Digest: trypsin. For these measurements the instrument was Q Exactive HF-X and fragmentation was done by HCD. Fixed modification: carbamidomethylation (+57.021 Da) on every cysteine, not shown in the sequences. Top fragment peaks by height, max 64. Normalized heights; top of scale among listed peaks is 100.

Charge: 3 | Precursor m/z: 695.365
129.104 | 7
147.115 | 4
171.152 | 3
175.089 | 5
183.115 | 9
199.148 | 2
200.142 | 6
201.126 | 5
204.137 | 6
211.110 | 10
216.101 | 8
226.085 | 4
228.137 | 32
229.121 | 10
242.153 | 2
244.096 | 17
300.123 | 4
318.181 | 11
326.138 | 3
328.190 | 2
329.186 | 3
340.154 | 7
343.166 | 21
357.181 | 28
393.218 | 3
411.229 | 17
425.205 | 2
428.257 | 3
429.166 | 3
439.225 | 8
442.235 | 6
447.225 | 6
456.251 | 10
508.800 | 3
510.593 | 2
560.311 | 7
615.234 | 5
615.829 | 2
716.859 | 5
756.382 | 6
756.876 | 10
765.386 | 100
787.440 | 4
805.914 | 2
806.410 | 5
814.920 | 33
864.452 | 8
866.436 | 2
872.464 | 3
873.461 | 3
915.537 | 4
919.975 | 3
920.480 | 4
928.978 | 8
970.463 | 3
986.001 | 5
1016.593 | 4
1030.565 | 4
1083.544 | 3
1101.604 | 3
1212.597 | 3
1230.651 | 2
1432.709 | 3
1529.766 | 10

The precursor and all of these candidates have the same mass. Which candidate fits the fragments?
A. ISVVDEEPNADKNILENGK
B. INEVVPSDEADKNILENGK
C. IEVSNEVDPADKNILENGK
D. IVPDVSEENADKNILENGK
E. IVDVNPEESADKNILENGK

B: INEVVPSDEADKNILENGK. b and y ions that find a matching peak: 11 for A, 22 for B, 10 for C, 10 for D and 11 for E.

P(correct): 99%
Ions assigned: 765.39 is y14++ | 814.92 is y15++ | 228.14 is b2 | 357.18 is b3 | 343.17 is int(NEV) | 244.10 is int(NE) | 318.18 is y3 | 211.11 is b2-NH3 | 1529.77 is y14 | 229.12 is int(EV) | 456.25 is b4 | 756.88 is y14-NH3++ | 864.45 is y16++ | 928.98 is y17++ | 216.10 is int(NE-CO) | 439.23 is b4-NH3 | 560.31 is y5 | 340.15 is b3-NH3 | 129.10 is y1-H2O | 447.23 is y4 | 200.14 is a2 | 204.14 is y2 | 756.38 is y14-H2O++ | 442.24 is int(NEVV) | 201.13 is int(EV-CO) | 716.86 is y13++ | 986.00 is y18++ | 806.41 is y15-NH3++ | 615.23 is int(PSDEAD) | 920.48 is y17-H2O++ isotope | 300.12 is int(PSD) | 147.12 is y1 | 915.54 is y8 | 787.44 is y7 | 1030.57 is y9 | 226.09 is int(NE-H2O) | 919.98 is y17-H2O++ | 1101.60 is y10 | 429.17 is int(PSDE) | 171.15 is int(VV-CO) | 428.26 is a4 | 1432.71 is y13 | 329.19 is a3 | 805.91 is y15-H2O++ | 199.15 is int(VV) | 1230.65 is y11 | 615.83 is y11++ | 328.19 is int(EVV)